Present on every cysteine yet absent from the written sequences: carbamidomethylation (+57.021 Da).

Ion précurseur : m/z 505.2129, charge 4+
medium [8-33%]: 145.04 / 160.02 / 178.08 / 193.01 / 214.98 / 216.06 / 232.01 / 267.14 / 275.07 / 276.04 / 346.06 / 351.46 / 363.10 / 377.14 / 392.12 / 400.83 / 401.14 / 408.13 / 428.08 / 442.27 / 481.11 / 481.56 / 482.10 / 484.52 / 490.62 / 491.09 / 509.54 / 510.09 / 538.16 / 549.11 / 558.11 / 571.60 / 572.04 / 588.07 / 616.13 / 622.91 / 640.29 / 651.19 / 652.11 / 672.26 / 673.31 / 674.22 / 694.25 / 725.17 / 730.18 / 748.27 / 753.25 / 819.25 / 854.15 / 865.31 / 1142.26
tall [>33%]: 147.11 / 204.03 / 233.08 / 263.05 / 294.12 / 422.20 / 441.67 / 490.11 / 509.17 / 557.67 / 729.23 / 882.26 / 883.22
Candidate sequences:
1) CACSHHEPYFGYSGAFK (confidence 0.99)
PTMs: only the fixed ones
Chemical formula: C90H120N24O26S2
Precursor error: -1.1 ppm
Explained intensity: 54%
Bond coverage: 13 of 16
Observed mass: 2016.822 Da
Residues the ladder does not order: C1-A2, S4-H5, G14-A15
Fragment annotation:
- y1, 147.11
- a2, 204.03
- b2, 232.01
- y2, 294.12
- b6 2+, 377.14
- b3, 392.12
- y4, 422.20
- b7 2+, 441.67
- b8-H2O 2+, 481.11
- b8 2+, 490.11
- y5, 509.17
- b9 2+, 571.60
- b5, 616.13
- y6, 672.26
- y6 13C, 673.31
- a6, 725.17
- y7, 729.23
- y7 13C, 730.18
- b6, 753.25
- b7, 882.26
- b7 13C, 883.22
- b9, 1142.26

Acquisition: For digestion, trypsin was used. Frag. method: HCD. MS2 resolution: low (0.5 m/z tolerance).